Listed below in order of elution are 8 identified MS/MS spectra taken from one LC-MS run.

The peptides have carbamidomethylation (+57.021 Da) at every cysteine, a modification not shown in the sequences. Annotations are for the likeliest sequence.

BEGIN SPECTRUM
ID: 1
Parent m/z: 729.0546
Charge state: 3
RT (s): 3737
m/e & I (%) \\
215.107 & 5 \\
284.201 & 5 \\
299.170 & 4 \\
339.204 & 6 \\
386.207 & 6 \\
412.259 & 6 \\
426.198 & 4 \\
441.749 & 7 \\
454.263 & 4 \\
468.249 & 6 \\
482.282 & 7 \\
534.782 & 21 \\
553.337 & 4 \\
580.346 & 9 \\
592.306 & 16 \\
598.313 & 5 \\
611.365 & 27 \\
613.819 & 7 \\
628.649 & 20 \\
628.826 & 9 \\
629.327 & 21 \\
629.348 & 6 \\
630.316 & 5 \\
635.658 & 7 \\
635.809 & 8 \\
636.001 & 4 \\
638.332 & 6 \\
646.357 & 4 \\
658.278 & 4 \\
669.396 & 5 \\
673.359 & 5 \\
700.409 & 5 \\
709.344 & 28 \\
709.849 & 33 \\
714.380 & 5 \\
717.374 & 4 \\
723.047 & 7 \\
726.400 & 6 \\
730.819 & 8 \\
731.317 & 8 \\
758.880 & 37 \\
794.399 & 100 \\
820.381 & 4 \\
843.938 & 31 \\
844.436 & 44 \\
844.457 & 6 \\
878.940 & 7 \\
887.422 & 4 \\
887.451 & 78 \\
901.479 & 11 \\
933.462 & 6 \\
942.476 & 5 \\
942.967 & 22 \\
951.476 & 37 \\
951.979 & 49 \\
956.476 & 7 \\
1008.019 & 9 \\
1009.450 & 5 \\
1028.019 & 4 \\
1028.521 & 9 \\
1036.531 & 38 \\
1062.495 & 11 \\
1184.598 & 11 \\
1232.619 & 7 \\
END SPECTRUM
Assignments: 611.365 [y5], 726.400 [y6 +D], 441.749 [y7++ +R], 534.782 [y9++ +AD], 635.809 [y11++ +SD], 709.344 [y12++ +F], 758.880 [y13++ +V], 794.399 [y14++ +A], 843.938 [y15++ +V], 887.451 [y16++ +S], 951.476 [y17++ +Q], 1008.019 [y18++ +L], 1036.531 [y19++ +G], 284.201 [b3 +LGL], 412.259 [b4 +Q], 669.396 [b7 +SVA], 956.476 [b18++], 942.476 [y17-H2O++], 942.967 [y17-NH3++], 1028.019 [y19-NH3++], 580.346 [b6-H2O], 878.940 [b17-H2O++], 723.047 [parent-H2O+++], 299.170 [int(GLQ)], 386.207 [int(GLQS)], 709.849 [y12++ 13C], 844.436 [y15++ 13C], 951.979 [y17++ 13C], 1028.521 [y19-NH3++ 13C]
Top candidate: LGLQSVAVFSDADRDSLHVR
Reliability: 99%

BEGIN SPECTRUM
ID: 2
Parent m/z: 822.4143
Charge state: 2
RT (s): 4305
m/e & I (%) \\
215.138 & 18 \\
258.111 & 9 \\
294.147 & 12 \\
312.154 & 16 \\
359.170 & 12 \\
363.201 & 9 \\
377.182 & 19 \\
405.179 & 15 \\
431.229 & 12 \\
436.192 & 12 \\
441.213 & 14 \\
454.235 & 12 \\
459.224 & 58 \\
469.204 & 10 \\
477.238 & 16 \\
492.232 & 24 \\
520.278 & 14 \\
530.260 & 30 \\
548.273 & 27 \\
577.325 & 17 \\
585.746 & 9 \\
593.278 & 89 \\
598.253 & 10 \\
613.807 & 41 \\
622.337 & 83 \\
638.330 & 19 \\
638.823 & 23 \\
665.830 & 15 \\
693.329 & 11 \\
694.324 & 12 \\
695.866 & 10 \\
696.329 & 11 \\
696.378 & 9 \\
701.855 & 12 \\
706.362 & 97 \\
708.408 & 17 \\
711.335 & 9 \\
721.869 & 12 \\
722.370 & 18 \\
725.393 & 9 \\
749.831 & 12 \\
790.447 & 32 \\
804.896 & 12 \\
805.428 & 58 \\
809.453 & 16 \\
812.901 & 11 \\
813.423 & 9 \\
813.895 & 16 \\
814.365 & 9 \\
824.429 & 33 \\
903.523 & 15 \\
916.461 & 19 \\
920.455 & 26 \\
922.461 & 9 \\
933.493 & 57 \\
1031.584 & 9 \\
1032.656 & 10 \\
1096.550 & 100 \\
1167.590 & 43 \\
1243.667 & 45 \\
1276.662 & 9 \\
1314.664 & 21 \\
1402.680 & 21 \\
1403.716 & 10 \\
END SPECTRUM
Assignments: 492.232 [y4], 593.278 [y5 +T], 706.362 [y6 +L], 805.428 [y7 +V], 933.493 [y8 +Q], 1096.550 [y9 +Y], 1167.590 [y10 +A], 1314.664 [y11 +F], 477.238 [b4], 548.273 [b5 +A], 711.335 [b6 +Y], 916.461 [y8-NH3], 312.154 [b3-H2O], 459.224 [b4-H2O], 530.260 [b5-H2O], 693.329 [b6-H2O], 920.455 [b8-H2O], 215.138 [a2], 520.278 [a5], 813.895 [parent-NH3++]
Top candidate: EISFAYQVLTDETK
Reliability: 99%

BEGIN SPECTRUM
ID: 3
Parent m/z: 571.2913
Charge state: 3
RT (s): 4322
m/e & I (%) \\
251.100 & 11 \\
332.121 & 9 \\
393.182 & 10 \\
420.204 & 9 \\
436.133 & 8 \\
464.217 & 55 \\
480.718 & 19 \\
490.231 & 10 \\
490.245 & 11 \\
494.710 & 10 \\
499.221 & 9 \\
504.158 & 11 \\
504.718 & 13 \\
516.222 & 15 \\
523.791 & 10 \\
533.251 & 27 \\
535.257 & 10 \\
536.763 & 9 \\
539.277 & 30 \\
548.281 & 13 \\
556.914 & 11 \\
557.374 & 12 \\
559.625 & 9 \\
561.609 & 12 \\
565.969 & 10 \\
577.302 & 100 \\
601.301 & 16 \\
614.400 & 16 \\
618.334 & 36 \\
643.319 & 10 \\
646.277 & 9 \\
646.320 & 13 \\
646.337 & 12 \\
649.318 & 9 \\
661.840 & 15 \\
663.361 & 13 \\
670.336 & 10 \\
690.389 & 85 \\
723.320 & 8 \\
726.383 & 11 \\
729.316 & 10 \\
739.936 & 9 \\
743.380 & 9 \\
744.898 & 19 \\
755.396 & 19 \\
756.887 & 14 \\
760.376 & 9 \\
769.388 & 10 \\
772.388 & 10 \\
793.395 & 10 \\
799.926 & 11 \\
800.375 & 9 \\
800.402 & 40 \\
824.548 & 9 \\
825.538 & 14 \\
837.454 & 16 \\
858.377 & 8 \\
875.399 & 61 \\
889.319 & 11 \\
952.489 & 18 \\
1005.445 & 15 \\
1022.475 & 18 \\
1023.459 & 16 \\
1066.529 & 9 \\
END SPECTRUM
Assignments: 393.182 [y3 +MDK], 464.217 [y4 +A], 577.302 [y5 +L], 690.389 [y6 +I], 837.454 [y7 +F], 952.489 [y8 +D], 1066.529 [y9 +N], 533.251 [b4], 646.337 [b5 +I], 760.376 [b6 +N], 875.399 [b7 +D], 1022.475 [b8 +F], 516.222 [b4-NH3], 858.377 [b7-NH3], 1005.445 [b8-NH3], 618.334 [a5], 490.231 [int(INDF)]
Top candidate: FRDNINDFILAMDK
Reliability: 99%

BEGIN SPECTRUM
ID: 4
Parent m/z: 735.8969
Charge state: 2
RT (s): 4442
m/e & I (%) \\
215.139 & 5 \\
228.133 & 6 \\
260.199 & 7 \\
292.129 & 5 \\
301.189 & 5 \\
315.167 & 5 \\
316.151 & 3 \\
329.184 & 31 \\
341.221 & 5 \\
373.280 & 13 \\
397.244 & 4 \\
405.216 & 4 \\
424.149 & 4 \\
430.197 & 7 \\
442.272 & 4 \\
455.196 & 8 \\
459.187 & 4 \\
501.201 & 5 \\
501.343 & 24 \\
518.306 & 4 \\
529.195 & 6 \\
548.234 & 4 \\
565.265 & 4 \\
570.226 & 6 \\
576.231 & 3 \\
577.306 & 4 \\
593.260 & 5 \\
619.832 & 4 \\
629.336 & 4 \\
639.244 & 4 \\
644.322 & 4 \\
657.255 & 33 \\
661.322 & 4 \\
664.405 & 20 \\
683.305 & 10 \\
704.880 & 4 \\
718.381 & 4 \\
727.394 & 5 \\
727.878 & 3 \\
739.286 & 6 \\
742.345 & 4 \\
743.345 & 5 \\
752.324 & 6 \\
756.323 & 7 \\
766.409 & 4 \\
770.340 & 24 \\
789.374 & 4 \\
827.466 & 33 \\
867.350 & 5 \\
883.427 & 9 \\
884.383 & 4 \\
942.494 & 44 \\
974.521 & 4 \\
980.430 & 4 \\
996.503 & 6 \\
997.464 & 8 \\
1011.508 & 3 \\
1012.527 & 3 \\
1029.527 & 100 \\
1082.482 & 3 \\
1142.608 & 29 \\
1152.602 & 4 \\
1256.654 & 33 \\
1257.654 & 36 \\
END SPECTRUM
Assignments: 260.199 [y2 +IK], 373.280 [y3 +I], 501.343 [y4 +Q], 664.405 [y5 +Y], 827.466 [y6 +Y], 942.494 [y7 +D], 1029.527 [y8 +S], 1142.608 [y9 +L], 1256.654 [y10 +N], 215.139 [b2 +TL], 329.184 [b3 +N], 442.272 [b4 +L], 644.322 [b6 +SD], 1011.508 [y8-H2O], 619.832 [y10-H2O++], 789.374 [b7-H2O], 301.189 [a3], 727.394 [parent-NH3++], 228.133 [int(LN)], 292.129 [int(YQ)], 315.167 [int(NLS)], 316.151 [int(LSD)], 341.221 [int(LNL)], 405.216 [int(YQI)], 430.197 [int(NLSD)], 455.196 [int(YYQ)], 529.195 [int(SDYY)], 1257.654 [y10 13C]
Top candidate: TLNLSDYYQIIK
Reliability: 99%

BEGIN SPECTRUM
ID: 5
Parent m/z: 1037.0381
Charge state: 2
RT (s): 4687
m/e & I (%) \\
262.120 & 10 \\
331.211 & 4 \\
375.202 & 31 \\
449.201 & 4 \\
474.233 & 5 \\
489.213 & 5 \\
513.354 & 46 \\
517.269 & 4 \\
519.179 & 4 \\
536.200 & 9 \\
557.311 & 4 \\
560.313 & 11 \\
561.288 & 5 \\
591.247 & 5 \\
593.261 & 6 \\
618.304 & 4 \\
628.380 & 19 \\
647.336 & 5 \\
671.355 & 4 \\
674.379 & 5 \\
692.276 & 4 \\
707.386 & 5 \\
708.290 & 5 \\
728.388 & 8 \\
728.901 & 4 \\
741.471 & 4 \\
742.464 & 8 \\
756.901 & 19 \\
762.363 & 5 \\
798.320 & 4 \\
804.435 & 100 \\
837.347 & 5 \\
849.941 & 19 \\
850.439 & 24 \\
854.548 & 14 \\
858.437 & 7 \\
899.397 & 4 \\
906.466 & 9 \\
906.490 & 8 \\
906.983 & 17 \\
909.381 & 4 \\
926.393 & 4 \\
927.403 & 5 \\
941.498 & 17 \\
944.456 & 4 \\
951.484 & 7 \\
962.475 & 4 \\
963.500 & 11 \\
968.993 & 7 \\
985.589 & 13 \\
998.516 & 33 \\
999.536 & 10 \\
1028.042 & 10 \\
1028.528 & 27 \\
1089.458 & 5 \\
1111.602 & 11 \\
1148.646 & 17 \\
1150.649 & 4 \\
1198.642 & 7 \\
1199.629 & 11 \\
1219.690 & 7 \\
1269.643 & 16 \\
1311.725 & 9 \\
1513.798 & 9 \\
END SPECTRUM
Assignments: 331.211 [y3 +GVR], 560.313 [y6 +GAT], 707.386 [y7 +F], 804.435 [y8 +P], 941.498 [y9 +H], 998.516 [y10 +G], 1111.602 [y11 +I], 1198.642 [y12 +S], 1311.725 [y13 +L], 728.388 [y15++ +GS], 756.901 [y16++ +G], 849.941 [y17++ +W], 906.490 [y18++ +L], 963.500 [y19++ +N], 262.120 [b2 +FN], 375.202 [b3 +L], 561.288 [b4 +W], 618.304 [b5 +G], 762.363 [b7 +GS], 962.475 [b9 +LS], 1269.643 [b12 +IGH], 944.456 [b9-H2O], 1028.042 [parent-H2O++], 1028.528 [parent-NH3++], 474.233 [int(PFGAT)], 850.439 [y17++ 13C]
Top candidate: FNLWGGSLSIGHPFGATGVR
Reliability: 99%
Probably mixed in: TAYEQDFAYMIIDPIKR/2 at m/z 1037.52, with 513.354 [y4], 593.261 [b5], 628.380 [y5], 708.290 [b6], 854.548 [y7], 926.393 [b8], 985.589 [y8], 1089.458 [b9], 1148.646 [y9], 1219.690 [y10]

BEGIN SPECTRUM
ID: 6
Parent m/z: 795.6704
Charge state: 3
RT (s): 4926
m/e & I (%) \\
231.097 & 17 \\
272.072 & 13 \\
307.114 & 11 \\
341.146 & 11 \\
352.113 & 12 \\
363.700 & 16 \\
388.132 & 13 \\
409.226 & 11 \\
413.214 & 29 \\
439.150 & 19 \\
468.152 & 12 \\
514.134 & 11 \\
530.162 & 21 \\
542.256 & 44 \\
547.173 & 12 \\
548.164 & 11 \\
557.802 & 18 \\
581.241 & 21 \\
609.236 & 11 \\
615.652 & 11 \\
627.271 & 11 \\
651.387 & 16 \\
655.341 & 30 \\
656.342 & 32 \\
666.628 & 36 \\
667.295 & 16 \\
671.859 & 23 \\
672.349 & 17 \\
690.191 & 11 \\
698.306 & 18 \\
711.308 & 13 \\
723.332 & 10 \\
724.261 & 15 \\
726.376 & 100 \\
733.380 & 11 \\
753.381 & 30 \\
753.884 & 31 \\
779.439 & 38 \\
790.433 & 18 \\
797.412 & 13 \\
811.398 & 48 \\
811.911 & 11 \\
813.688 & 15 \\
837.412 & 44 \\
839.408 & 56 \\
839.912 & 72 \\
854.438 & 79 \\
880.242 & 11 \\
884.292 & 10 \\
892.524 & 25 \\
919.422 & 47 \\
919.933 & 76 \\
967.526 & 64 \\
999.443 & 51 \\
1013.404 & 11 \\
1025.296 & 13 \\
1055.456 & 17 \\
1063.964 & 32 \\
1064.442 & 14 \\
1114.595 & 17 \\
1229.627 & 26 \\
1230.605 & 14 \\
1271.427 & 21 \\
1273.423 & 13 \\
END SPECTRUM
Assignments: 413.214 [y3 +HEK], 542.256 [y4 +E], 655.341 [y5 +I], 726.376 [y6 +A], 854.438 [y7 +Q], 967.526 [y8 +L], 1114.595 [y9 +F], 557.802 [y9++], 1229.627 [y10 +D], 671.859 [y11++ +L], 753.381 [y12++ +Y], 839.408 [y14++ +GD], 919.422 [y15++ +C], 999.443 [y16++ +C], 666.628 [y16+++], 1063.964 [y17++ +E], 388.132 [b3 +EEE], 548.164 [b4 +C], 880.242 [b7 +CGD], 1271.427 [b10 +YLD], 837.412 [y7-NH3], 1055.456 [y17-NH3++], 530.162 [b4-H2O], 690.191 [b5-H2O], 1025.296 [b8-H2O], 231.097 [a2], 753.884 [y12++ 13C], 839.912 [y14++ 13C]
Top candidate: EEECCGDYLDFLQAIEHEK
Reliability: 99%

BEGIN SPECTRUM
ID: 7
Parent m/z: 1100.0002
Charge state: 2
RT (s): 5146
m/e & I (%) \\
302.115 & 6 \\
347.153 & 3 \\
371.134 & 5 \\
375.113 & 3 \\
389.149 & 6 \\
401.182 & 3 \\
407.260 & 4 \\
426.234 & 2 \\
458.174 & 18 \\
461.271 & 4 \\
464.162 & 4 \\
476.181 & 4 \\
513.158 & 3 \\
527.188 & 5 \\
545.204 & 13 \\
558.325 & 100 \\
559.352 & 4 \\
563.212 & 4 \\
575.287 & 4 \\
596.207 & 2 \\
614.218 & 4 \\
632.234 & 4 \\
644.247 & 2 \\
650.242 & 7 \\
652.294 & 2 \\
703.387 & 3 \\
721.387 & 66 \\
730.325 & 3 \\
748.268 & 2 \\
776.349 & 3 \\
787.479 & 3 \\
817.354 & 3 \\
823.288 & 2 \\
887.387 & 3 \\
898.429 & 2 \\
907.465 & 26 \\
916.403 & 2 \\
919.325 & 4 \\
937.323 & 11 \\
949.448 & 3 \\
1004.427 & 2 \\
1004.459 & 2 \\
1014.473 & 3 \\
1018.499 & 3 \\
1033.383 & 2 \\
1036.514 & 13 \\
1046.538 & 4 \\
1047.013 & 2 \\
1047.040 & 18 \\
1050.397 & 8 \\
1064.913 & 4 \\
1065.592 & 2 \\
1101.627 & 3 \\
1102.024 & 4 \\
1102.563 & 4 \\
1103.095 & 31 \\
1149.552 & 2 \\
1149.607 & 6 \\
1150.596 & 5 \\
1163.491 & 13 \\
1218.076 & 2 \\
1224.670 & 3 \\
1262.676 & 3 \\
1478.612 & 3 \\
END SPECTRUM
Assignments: 461.271 [y4], 558.325 [y5 +P], 721.387 [y6 +Y], 907.465 [y7 +W], 1036.514 [y8 +E], 1149.607 [y9 +L], 1262.676 [y10 +L], 937.323 [b9], 1050.397 [b10 +L], 1163.491 [b11 +L], 1478.612 [b13 +EW], 703.387 [y6-H2O], 1018.499 [y8-H2O], 1033.383 [b10-NH3]
Top candidate: M(ox)QSAGSEDDLLEWYPSQVK
Reliability: 90%

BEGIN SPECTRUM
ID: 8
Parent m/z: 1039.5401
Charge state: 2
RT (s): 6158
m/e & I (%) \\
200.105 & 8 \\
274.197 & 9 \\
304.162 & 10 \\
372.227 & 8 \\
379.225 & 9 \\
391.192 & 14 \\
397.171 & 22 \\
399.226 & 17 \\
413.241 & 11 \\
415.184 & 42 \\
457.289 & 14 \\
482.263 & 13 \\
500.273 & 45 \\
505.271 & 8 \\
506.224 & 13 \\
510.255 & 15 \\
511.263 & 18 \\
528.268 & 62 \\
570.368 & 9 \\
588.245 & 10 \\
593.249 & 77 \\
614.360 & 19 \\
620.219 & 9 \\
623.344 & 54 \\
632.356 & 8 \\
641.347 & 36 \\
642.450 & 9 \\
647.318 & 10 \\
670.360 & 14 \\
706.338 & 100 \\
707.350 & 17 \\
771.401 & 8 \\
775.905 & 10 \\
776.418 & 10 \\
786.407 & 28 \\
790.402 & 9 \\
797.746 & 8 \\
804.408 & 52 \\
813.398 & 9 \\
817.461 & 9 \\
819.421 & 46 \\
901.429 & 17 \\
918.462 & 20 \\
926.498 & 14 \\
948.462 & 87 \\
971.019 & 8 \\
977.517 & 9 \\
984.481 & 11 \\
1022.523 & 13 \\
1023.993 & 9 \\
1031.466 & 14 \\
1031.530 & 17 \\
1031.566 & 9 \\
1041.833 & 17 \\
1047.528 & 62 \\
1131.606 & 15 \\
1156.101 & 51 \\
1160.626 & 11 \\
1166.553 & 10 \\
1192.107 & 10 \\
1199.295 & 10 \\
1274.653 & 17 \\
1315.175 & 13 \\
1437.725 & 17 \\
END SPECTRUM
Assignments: 391.192 [y3 +DTR], 506.224 [y4 +D], 593.249 [y5 +S], 706.338 [y6 +L], 819.421 [y7 +I], 948.462 [y8 +E], 1047.528 [y9 +V], 1160.626 [y10 +L], 1274.653 [y11 +N], 1437.725 [y12 +Y], 775.905 [y13++ +L], 415.184 [b4], 528.268 [b5 +I], 641.347 [b6 +L], 804.408 [b7 +Y], 918.462 [b8 +N], 1031.530 [b9 +L], 397.171 [b4-H2O], 510.255 [b5-H2O], 623.344 [b6-H2O], 786.407 [b7-H2O], 901.429 [b8-NH3], 500.273 [a5], 776.418 [a7], 399.226 [int(LDGI)]
Top candidate: ELDGILYNLVEILSDDTR
Reliability: 99%

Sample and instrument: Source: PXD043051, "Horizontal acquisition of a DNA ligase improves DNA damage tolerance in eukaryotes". Source species: Adineta vaga. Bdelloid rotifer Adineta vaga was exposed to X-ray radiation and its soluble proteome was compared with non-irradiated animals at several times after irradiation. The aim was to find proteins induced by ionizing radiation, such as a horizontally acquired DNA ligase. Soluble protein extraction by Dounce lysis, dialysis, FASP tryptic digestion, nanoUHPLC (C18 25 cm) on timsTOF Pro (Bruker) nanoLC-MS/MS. The sample: material: whole animal soluble protein extract. The protein sample was treated with trypsin for digestion. Acquisition was done on timsTOF Pro.